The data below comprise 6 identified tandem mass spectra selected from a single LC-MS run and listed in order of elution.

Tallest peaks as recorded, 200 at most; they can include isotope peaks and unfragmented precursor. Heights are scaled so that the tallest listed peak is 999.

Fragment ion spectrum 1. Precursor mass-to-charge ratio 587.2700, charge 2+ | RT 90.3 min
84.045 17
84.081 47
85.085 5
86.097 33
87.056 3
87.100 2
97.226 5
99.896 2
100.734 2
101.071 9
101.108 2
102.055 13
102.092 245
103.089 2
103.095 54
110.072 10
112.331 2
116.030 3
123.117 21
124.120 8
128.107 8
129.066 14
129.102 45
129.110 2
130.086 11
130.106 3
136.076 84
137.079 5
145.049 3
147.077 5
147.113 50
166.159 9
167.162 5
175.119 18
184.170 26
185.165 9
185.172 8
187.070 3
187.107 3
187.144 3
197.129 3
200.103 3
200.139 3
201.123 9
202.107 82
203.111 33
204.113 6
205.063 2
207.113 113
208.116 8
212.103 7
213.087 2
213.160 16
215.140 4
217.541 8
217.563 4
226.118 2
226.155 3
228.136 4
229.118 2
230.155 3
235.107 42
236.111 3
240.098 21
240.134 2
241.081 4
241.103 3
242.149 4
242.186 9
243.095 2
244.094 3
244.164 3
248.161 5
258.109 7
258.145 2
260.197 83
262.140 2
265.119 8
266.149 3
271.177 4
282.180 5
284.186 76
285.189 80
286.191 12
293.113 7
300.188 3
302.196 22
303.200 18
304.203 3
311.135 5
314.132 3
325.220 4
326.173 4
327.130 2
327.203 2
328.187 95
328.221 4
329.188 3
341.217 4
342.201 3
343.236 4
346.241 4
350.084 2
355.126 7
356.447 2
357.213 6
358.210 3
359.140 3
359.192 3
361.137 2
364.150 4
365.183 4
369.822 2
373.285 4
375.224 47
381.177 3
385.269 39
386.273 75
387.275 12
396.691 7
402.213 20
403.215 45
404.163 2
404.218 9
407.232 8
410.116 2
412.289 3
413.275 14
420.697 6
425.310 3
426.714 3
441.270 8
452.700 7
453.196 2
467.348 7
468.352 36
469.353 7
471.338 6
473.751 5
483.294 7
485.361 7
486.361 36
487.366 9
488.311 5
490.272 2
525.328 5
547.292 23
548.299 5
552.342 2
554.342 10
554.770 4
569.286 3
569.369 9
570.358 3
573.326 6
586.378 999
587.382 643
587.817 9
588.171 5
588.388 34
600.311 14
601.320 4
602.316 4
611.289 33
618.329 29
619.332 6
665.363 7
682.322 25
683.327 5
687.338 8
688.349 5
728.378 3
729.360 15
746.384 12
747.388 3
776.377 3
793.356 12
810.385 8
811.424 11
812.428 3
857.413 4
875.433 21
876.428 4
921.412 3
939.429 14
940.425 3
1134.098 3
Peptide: AYEQAGM(ox)M(ox)LK
Certainty: secure, 99%
Chemical formula: C49H80N12O17S2 | Theoretical neutral mass: 1172.5206 Da | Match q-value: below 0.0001 | Protein: Gamma-soluble NSF attachment protein (napgb, Q6DGJ7) | Neutral mass: 1172.525 Da
Labelled peaks: 84.05 [immonium E-H2O], 84.08 [immonium K-NH3], 85.09 [immonium K-NH3 M+1], 86.10 [immonium L/I], 87.10 [immonium L/I M+1], 101.07 [immonium Q], 101.11 [immonium K], 102.06 [immonium E], 129.10 [y1-H2O], 130.09 [y1-NH3], 130.11 [y1-H2O M+1], 136.08 [immonium Y], 137.08 [immonium Y M+1], 147.11 [y1], 207.11 [a2], 208.12 [a2 M+1], 235.11 [b2], 236.11 [b2 M+1], 242.19 [y2-H2O], 260.20 [y2], 343.24 [y3-CH4SO], 364.15 [b3], 407.23 [y3], 490.27 [y4-CH4SO], 547.29 [y5-CH4SO], 548.30 [y5-CH4SO M+1], 611.29 [y5], 618.33 [y6-CH4SO], 619.33 [y6-CH4SO M+1], 682.32 [y6], 683.33 [y6 M+1], 746.38 [y7-CH4SO], 747.39 [y7-CH4SO M+1], 793.36 [y7-NH3], 810.39 [y7], 875.43 [y8-CH4SO], 921.41 [y8-H2O], 939.43 [y8], 940.43 [y8 M+1]

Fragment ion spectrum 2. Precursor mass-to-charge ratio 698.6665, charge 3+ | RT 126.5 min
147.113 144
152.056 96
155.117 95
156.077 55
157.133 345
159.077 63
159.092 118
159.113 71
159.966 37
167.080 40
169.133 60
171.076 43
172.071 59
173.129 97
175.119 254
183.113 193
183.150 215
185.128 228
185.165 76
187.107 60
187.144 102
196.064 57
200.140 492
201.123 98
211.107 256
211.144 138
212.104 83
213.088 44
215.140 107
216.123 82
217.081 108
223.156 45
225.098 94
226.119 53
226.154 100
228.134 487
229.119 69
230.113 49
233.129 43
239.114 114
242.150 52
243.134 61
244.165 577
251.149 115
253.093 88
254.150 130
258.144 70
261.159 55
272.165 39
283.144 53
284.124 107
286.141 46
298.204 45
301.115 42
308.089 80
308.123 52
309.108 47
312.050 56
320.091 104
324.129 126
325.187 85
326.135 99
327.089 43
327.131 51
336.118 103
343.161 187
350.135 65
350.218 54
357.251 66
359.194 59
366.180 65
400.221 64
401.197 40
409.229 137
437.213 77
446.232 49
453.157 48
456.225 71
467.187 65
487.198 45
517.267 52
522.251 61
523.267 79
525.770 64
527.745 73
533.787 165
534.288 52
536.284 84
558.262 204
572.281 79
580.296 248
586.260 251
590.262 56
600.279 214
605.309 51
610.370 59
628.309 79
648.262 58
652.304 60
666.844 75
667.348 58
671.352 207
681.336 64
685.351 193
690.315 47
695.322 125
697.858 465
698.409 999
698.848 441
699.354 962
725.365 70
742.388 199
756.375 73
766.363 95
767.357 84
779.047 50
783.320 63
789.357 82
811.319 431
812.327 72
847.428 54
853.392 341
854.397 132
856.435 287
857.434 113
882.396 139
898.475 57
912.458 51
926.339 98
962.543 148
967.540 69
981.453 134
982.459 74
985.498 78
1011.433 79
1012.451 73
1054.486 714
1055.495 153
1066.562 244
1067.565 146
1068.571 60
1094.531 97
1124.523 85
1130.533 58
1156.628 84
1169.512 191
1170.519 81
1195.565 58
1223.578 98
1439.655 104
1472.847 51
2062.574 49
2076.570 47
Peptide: ALVGNEASEELQSADGNPHR
Certainty: secure, 99%
Chemical formula: C85H136N28O34 | Theoretical neutral mass: 2092.9774 Da | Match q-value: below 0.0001 | Protein: Mannose-6-phosphate isomerase (mpi, Q3ZB95) | Neutral mass: 2092.978 Da
Labelled peaks: 157.13 [a2], 175.12 [y1], 185.13 [b2], 409.23 [y3], 580.30 [y5], 695.32 [y6], 766.36 [y7], 853.39 [y8], 854.40 [y8 M+1], 981.45 [y9], 982.46 [y9 M+1], 1094.53 [y10], 1223.58 [y11], 1439.66 [y13]
Probable second peptide in the scan: ISALETEEQYGR (2+), giving 201.12 [b2], 523.27 [y4], 652.30 [y5], 882.40 [y7], 1011.43 [y8], 1124.52 [y9], 1195.57 [y10]

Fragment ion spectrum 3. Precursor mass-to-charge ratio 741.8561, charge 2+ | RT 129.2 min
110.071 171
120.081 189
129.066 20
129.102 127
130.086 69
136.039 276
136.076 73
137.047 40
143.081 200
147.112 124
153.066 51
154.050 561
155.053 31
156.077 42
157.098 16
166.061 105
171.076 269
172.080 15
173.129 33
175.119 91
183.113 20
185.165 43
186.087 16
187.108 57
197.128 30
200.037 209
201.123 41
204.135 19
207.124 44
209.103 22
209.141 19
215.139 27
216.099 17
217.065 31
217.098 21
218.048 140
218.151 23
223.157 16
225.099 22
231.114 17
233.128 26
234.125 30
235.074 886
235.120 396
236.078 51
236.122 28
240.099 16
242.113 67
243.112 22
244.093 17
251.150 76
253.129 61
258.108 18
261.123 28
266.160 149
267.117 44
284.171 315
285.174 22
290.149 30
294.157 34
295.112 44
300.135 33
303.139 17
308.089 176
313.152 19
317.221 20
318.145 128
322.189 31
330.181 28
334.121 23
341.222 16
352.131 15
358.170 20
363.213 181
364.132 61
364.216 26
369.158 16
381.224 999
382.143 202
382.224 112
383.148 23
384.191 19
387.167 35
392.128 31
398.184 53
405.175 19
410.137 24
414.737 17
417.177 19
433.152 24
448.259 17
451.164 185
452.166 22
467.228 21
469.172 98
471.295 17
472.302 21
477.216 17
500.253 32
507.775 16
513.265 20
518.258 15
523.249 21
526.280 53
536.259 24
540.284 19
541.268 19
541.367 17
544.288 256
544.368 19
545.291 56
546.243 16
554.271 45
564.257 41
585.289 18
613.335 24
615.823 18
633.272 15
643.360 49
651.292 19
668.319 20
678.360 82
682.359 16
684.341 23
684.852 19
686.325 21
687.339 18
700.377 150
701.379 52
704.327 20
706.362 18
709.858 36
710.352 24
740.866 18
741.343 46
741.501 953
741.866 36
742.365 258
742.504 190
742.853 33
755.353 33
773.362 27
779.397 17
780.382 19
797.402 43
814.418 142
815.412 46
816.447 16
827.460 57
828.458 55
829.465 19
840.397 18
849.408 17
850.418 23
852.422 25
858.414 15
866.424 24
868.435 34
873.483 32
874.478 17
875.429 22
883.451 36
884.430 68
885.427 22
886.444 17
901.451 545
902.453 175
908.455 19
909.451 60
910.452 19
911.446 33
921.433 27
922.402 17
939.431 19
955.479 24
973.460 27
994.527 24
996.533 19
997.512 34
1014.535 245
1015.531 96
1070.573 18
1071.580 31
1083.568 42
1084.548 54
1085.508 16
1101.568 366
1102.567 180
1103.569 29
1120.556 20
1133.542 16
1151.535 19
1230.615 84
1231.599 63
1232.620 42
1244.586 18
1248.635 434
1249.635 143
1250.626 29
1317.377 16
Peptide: SM(ox)FSLSNGVYPHK
Certainty: secure, 99%
Chemical formula: C66H99N17O20S | Theoretical neutral mass: 1481.6973 Da | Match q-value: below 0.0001 | Protein: Large ribosomal subunit protein eL6 (rpl6, Q567N5) | Neutral mass: 1481.698 Da
Labelled peaks: 110.07 [immonium H], 120.08 [immonium F], 129.10 [y1-H2O], 130.09 [y1-NH3], 136.08 [immonium Y], 147.11 [y1], 157.10 [int(GV)], 171.08 [b2-CH4SO], 172.08 [b2-CH4SO M+1], 173.13 [int(SL-CO)], 183.11 [int(SL-H2O)], 201.12 [int(SL)], 207.12 [int(PH-CO)], 217.07 [b2-H2O], 233.13 [int(YP-CO)], 235.07 [b2], 235.12 [int(PH)], 236.08 [b2 M+1], 236.12 [int(PH) M+1], 261.12 [int(YP)], 266.16 [y2-H2O], 267.12 [int(M(ox)F-CO)], 284.17 [y2], 285.17 [y2 M+1], 295.11 [int(M(ox)F)], 318.15 [b3-CH4SO], 358.17 [int(SNGV)], 363.21 [y3-H2O], 364.13 [b3-H2O], 364.22 [y3-H2O M+1], 381.22 [y3], 382.14 [b3], 382.22 [y3 M+1], 383.15 [b3 M+1], 398.18 [int(YPH)], 405.18 [b4-CH4SO], 451.16 [b4-H2O], 452.17 [b4-H2O M+1], 469.17 [b4], 507.78 [y9 2+], 518.26 [b5-CH4SO], 526.28 [y4-H2O], 544.29 [y4], 545.29 [y4 M+1], 643.36 [y5], 700.38 [y6], 701.38 [y6 M+1], 709.86 [p-CH4SO 2+], 814.42 [y7], 875.43 [b9-CH4SO], 884.43 [y8-NH3], 885.43 [y8-NH3 M+1], 901.45 [y8], 902.45 [y8 M+1], 922.40 [b9-NH3], 939.43 [b9], 996.53 [y9-H2O], 997.51 [y9-NH3], 1014.54 [y9], 1015.53 [y9 M+1], 1084.55 [y10-NH3], 1101.57 [y10], 1102.57 [y10 M+1], 1103.57 [y10 M+2], 1230.62 [y11-H2O], 1231.60 [y11-NH3], 1248.64 [y11], 1249.64 [y11 M+1]

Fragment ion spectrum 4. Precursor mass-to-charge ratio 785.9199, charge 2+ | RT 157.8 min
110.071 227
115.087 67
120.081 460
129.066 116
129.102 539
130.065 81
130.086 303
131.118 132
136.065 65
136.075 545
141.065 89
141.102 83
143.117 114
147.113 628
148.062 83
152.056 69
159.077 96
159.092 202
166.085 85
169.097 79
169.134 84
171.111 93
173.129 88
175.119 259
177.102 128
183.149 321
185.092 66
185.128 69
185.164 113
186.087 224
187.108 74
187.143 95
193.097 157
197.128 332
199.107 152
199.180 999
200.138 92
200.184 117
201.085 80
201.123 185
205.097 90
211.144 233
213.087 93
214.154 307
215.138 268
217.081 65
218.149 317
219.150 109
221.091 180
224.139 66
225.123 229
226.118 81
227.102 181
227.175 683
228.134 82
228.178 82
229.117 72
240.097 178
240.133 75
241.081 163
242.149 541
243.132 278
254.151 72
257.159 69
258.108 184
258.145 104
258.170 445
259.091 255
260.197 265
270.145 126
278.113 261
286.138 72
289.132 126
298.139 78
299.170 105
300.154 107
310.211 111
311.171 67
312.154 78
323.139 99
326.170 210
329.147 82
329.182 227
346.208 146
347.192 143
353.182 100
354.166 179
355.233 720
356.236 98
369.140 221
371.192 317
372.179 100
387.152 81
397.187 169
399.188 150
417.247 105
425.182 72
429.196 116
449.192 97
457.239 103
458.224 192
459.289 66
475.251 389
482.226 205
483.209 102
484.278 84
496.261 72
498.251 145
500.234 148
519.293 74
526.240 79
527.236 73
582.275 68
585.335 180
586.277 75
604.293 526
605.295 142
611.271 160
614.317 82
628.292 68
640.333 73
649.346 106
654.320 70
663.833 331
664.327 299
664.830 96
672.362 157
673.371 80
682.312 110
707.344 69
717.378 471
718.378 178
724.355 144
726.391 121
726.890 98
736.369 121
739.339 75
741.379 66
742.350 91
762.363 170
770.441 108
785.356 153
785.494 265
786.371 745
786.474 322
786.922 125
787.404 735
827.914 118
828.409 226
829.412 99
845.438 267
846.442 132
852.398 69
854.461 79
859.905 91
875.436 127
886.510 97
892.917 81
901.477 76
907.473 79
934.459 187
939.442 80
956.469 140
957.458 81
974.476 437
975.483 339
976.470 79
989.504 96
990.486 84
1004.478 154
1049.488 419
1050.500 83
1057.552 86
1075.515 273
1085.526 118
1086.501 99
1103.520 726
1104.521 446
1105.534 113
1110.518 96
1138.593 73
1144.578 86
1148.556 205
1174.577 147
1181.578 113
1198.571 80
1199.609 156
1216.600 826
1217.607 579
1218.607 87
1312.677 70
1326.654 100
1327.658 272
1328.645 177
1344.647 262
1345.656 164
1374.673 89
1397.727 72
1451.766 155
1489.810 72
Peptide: ILQLEEQLEQEAK
Certainty: secure, 99%
Chemical formula: C68H115N17O25 | Theoretical neutral mass: 1569.8250 Da | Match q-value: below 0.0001 | Protein: Myosin-10 isoform X1 (myh10, A0A8M3BA62) | Neutral mass: 1569.825 Da
Labelled peaks: 129.10 [y1-H2O], 130.09 [y1-NH3], 147.11 [y1], 199.18 [a2], 200.14 [y2-H2O], 200.18 [a2 M+1], 201.09 [int(EA)], 201.12 [y2-NH3], 214.15 [int(LQ-CO)], 215.14 [int(LE-CO)], 218.15 [y2], 219.15 [y2 M+1], 225.12 [int(LE-H2O)], 227.18 [b2], 228.18 [b2 M+1], 240.10 [int(EQ-H2O)], 241.08 [int(EE-H2O)], 242.15 [int(LQ)], 243.13 [int(LE)], 258.11 [int(EQ)], 259.09 [int(EE)], 329.15 [int(QEA)], 329.18 [y3-H2O], 347.19 [y3], 353.18 [int(QLE-H2O)], 354.17 [int(LEE-H2O)], 355.23 [b3], 356.24 [b3 M+1], 369.14 [int(EEQ-H2O)], 371.19 [int(QLE)], 372.18 [int(LEE)], 387.15 [int(EEQ)], 457.24 [y4-H2O], 458.22 [y4-NH3], 475.25 [y4], 484.28 [int(LQLE)], 500.23 [int(QLEE)], 586.28 [y5-H2O], 604.29 [y5], 605.30 [y5 M+1], 663.83 [y11-H2O 2+], 717.38 [y6], 718.38 [y6 M+1], 828.41 [y7-NH3], 829.41 [y7-NH3 M+1], 845.44 [y7], 846.44 [y7 M+1], 854.46 [b7], 956.47 [y8-H2O], 957.46 [y8-NH3], 974.48 [y8], 975.48 [y8 M+1], 1086.50 [y9-NH3], 1103.52 [y9], 1104.52 [y9 M+1], 1105.53 [y9 M+2], 1216.60 [y10], 1217.61 [y10 M+1], 1218.61 [y10 M+2], 1326.65 [y11-H2O]

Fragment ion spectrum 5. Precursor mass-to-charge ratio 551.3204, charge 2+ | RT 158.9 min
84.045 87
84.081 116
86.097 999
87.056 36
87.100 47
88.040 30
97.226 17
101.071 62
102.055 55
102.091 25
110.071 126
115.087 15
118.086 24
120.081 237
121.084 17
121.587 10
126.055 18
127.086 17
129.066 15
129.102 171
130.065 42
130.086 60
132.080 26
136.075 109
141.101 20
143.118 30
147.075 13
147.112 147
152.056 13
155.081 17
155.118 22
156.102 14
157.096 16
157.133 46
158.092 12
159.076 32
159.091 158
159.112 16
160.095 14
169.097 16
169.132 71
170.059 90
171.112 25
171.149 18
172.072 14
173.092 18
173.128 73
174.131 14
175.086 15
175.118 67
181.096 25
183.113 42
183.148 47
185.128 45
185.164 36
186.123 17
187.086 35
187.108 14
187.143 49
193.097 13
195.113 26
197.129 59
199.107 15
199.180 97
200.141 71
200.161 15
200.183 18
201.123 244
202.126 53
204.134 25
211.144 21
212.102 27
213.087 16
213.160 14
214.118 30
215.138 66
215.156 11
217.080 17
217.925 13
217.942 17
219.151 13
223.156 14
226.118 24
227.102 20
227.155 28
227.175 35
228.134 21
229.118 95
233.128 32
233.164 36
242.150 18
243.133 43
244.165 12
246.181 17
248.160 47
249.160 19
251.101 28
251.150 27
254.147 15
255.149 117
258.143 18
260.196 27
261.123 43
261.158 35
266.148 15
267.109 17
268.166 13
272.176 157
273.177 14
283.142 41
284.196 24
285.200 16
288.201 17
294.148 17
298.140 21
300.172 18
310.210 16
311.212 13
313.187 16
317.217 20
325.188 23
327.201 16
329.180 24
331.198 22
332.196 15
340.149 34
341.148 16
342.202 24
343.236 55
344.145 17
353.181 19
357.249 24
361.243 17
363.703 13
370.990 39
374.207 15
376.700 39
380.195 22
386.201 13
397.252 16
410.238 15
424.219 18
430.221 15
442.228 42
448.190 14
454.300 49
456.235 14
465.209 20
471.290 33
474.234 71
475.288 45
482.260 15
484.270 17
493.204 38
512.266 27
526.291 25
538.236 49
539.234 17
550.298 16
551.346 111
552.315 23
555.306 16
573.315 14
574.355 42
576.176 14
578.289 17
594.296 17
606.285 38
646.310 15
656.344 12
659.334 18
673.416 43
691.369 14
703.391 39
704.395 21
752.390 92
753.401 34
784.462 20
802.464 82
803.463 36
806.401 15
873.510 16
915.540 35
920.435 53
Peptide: WLEVVNITK
Certainty: secure, 99%
Chemical formula: C52H84N12O14 | Theoretical neutral mass: 1100.6230 Da | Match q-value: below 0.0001 | Protein: Titin isoform X1 (ttn.1, A0AC58GHJ4) | Neutral mass: 1100.626 Da
Labelled peaks: 84.05 [immonium E-H2O], 84.08 [immonium K-NH3], 86.10 [immonium L/I], 87.06 [immonium N], 87.10 [immonium L/I M+1], 102.06 [immonium E], 129.10 [y1-H2O], 130.09 [y1-NH3], 147.11 [y1], 159.09 [immonium W], 160.10 [immonium W M+1], 248.16 [y2], 272.18 [a2], 273.18 [a2 M+1], 300.17 [b2], 313.19 [int(VVN)], 327.20 [int(VNI)], 329.18 [int(NIT)], 342.20 [int(LEV)], 343.24 [y3-H2O], 361.24 [y3], 442.23 [int(EVVN)], 475.29 [y4], 574.36 [y5], 673.42 [y6], 784.46 [y7-H2O], 802.46 [y7], 803.46 [y7 M+1], 915.54 [y8]

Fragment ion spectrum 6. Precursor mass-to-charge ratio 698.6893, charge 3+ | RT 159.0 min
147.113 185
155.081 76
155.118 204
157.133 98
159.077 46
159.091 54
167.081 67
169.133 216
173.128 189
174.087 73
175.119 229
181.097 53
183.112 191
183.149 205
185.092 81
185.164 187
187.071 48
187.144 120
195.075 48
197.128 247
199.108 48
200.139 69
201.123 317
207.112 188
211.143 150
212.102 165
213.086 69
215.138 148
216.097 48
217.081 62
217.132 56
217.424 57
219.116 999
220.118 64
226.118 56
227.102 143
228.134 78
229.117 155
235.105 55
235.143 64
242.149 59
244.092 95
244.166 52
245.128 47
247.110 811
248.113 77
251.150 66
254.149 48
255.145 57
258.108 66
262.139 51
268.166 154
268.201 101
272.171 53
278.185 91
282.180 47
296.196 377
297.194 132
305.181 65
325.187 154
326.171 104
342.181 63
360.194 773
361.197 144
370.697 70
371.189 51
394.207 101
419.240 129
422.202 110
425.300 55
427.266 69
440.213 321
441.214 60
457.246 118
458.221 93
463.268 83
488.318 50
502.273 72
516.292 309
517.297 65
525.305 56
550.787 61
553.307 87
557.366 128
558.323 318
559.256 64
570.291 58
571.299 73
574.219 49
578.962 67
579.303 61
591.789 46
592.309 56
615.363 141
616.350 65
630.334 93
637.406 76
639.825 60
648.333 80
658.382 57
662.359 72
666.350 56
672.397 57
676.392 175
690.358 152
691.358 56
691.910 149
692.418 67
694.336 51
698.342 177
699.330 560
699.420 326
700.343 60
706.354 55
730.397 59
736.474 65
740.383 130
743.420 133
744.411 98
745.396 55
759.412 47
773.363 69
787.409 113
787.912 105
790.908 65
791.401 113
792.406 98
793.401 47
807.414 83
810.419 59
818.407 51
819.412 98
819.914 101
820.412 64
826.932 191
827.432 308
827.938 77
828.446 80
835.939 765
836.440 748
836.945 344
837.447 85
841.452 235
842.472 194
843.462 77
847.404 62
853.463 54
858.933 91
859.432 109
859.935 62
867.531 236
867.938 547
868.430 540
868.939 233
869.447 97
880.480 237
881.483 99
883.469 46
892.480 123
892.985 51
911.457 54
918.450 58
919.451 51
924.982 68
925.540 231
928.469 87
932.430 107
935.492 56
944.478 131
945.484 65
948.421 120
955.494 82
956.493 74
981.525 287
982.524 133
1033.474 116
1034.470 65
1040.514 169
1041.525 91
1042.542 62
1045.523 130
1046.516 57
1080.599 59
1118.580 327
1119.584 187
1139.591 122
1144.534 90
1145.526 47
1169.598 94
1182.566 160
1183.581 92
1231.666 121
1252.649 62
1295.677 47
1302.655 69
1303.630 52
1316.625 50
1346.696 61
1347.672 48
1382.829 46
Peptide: M(ox)VIPGGIDIHTHLQM(ox)PFR
Certainty: secure, 99%
Chemical formula: C93H148N26O25S2 | Theoretical neutral mass: 2093.0550 Da | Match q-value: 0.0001 | Protein: Dihydropyrimidinase-related protein 3 (dpysl3, Q52PJ5) | Neutral mass: 2093.046 Da
Labelled peaks: 175.12 [y1], 183.11 [b2-CH4SO], 212.10 [int(PGG)], 219.12 [a2], 220.12 [a2 M+1], 228.13 [int(GGI)], 247.11 [b2], 248.11 [b2 M+1], 268.17 [int(IPG)], 296.20 [b3-CH4SO], 325.19 [int(IPGG)], 342.18 [b3-H2O], 360.19 [b3], 361.20 [b3 M+1], 419.24 [y3], 440.21 [int(PGGID)], 441.21 [int(PGGID) M+1], 457.25 [b4], 502.27 [y4-CH4SO], 578.96 [y15 3+], 591.79 [y9 2+], 630.33 [y5-CH4SO], 639.83 [y10-NH3 2+], 648.33 [y10 2+], 694.34 [y5], 743.42 [y6-CH4SO], 787.41 [y14-CH4SO 2+], 787.91 [y14-CH4SO 2+ M+1], 790.91 [y13 2+], 807.41 [y6], 819.41 [y14 2+], 819.91 [y14 2+ M+1], 820.41 [y14 2+ M+2], 835.94 [y15-CH4SO 2+], 836.44 [y15-CH4SO 2+ M+1], 836.95 [y15-CH4SO 2+ M+2], 837.45 [y15-CH4SO 2+ M+3], 858.93 [y15-H2O 2+], 859.43 [y15-NH3 2+], 859.94 [y15-NH3 2+ M+1], 867.94 [y15 2+], 880.48 [y7-CH4SO], 881.48 [y7-CH4SO M+1], 944.48 [y7], 945.48 [y7 M+1], 981.53 [y8-CH4SO], 982.52 [y8-CH4SO M+1], 1045.52 [y8], 1118.58 [y9-CH4SO], 1119.58 [y9-CH4SO M+1], 1231.67 [y10-CH4SO], 1346.70 [y11-CH4SO]

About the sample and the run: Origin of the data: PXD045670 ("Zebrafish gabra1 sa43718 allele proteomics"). The sample was sourced from Danio rerio. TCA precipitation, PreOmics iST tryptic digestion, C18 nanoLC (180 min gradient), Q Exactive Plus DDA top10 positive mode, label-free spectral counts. Recorded for this sample: material: whole brain homogenate. Proteins were cut into peptides with trypsin.